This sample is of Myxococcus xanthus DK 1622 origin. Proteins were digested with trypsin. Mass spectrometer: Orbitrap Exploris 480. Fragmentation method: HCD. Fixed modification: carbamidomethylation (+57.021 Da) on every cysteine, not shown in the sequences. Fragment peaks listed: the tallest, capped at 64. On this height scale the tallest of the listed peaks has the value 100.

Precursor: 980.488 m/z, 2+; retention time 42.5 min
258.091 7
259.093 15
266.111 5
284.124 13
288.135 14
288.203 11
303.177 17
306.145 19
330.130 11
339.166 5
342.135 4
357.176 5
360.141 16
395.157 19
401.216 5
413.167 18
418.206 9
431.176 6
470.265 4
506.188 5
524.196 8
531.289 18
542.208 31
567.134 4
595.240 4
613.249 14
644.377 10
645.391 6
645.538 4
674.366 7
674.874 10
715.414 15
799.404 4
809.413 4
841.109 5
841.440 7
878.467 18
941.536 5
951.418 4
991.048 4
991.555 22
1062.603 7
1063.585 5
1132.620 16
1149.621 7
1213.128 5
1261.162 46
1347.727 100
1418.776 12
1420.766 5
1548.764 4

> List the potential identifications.
#1 (pyro)-QATEEAPTSALYAILDGAR - confident, 99%

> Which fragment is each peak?
mz,ion
259.093,internal-EE
266.111,b3-H2O
284.124,b3
303.177,y3
330.130,internal-EEA
357.176,internal-APTS
360.141,internal-TEE
395.157,b4-H2O
413.167,b4
418.206,y4
431.176,internal-ATEE
470.265,internal-PTSAL
524.196,b5-H2O
531.289,y5
542.208,b5
595.240,b6-H2O
613.249,b6
644.377,y6
674.366,y13++
674.874,y13++ isotope
715.414,y7
878.467,y8
951.418,b10-H2O
991.555,y9
1062.603,y10
1132.620,y11-NH3
1149.621,y11
1347.727,y13
1418.776,y14

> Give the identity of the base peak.
m/z 1347.727 represents y13, namely the last 13 residues (PTSALYAILDGAR), charge 1+.